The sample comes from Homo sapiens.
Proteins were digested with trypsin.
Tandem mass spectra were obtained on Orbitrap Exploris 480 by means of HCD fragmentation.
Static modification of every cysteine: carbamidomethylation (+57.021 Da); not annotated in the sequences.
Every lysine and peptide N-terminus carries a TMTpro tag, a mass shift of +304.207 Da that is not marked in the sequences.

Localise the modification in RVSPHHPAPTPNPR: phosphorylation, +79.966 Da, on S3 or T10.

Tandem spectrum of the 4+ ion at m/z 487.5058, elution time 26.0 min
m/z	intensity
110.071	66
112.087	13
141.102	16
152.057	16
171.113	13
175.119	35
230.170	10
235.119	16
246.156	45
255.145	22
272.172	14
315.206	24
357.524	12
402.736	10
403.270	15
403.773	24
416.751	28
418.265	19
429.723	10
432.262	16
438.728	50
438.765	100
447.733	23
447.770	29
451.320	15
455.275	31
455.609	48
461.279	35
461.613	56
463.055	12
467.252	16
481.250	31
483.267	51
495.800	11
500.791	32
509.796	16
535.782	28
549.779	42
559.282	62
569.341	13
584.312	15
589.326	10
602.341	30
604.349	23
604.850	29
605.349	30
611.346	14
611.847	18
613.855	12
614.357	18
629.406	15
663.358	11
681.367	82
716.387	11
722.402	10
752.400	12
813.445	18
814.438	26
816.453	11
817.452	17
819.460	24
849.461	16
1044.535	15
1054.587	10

S3 is the site: RVS(ph)PHHPAPTPNPR. On the basis of b5^2+ at 481.250, b6^2+ at 549.779 and y6 at 681.367, the site that fits is S3, not T10.

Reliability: 99%
Assignments:
H immonium: 110.071
R-17 immonium: 112.087
y1: 175.119
y2-17: 255.145
y2: 272.172
b3-98^2+: 315.206
b5-98^2+: 432.262
b5^2+: 481.250
y4: 483.267
b6-98^2+: 500.791
b6^2+: 549.779
b12^3+: 559.282
y5: 584.312
b3-98: 629.406
y6-18: 663.358
y6: 681.367
y7: 752.400
y8: 849.461